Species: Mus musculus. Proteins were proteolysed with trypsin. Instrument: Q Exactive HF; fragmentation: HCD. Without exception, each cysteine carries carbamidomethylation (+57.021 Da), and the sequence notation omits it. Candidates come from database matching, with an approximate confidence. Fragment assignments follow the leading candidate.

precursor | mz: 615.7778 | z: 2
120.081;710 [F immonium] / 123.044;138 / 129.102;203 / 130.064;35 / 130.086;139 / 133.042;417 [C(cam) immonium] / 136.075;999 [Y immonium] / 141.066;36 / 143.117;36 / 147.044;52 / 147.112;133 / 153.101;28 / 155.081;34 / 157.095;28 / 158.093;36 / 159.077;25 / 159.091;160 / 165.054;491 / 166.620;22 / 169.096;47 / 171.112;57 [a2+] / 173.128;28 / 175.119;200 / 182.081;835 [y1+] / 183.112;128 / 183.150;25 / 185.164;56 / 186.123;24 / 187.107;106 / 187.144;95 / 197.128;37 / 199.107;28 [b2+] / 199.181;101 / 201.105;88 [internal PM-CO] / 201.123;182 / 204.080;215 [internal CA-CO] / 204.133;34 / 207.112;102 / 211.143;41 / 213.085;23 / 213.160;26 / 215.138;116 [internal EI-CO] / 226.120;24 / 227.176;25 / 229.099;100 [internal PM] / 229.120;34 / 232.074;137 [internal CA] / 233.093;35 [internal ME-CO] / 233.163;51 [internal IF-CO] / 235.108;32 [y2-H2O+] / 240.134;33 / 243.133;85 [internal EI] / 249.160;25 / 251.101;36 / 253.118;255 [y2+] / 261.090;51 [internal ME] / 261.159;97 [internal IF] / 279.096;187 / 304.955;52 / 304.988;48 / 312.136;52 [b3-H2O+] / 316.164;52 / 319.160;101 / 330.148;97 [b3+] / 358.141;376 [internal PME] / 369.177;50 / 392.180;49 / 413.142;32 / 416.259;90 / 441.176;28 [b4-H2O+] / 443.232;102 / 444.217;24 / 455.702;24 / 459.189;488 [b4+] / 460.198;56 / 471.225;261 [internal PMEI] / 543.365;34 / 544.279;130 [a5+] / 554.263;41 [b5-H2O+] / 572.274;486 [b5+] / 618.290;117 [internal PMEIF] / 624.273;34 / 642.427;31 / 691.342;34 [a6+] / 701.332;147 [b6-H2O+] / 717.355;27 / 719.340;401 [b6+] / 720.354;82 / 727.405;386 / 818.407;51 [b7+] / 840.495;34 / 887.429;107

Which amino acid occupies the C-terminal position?
Tyrosine (Y)

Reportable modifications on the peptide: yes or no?
No, nothing to report.

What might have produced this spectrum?
TPMEIFVCAY, near certain

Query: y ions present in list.
y1 and y2.

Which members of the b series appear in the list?
b2, b3, b4, b5, b6 and b7.